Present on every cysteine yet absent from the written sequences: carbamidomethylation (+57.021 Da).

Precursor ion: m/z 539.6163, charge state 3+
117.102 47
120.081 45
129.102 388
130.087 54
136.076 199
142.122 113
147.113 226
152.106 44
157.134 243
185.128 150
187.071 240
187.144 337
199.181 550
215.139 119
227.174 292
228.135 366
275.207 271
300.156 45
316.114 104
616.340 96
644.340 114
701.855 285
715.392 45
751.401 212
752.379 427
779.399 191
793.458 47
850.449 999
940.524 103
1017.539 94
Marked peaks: 147.113 [y1 +K], 275.207 [y2 +K], 793.458 [y6], 940.524 [y7 +F], 644.340 [y10^2 +AEF], 701.855 [y11^2 +D], 752.379 [y12^2 +T], 215.139 [b2 +LT], 129.102 [y1-H2O], 130.087 [y1-NH3], 187.144 [a2], 316.114 [DAE internal], 120.081 [immonium F]
Peptide candidates:
1) LTDAEFFFKQDKK [99%]
Modified residues: none
Elemental formula: C76H113N17O22
Theoretical neutral mass: 1615.8246 Da
Intensity explained: 39%
Protein: Glycine--tRNA ligase beta subunit (glyS, Q88RR9)
Location: 322-334
Neutral mass: 1615.827 Da
Order not fixed by the main ion series: A4-F6, F8-D11

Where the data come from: The sample was sourced from Pseudomonas putida KT2440. The study asks how loss of the tRNA pseudouridine synthases TruA or RluA changes the proteome of Pseudomonas putida, in relation to an elevated mutation frequency. Wild-type, truA deletion and rluA deletion strains were grown in three independent cultures each to mid-log phase and compared by label-free whole-cell proteomics. Recorded for this sample: strain: PaW85 (KT2440 isogenic); material: whole cells; genotype: truA deletion; medium: M9 glucose + casamino acids; time: mid-log phase. The proteins had been digested by trypsin. Mass spectrometer: LTQ Orbitrap XL.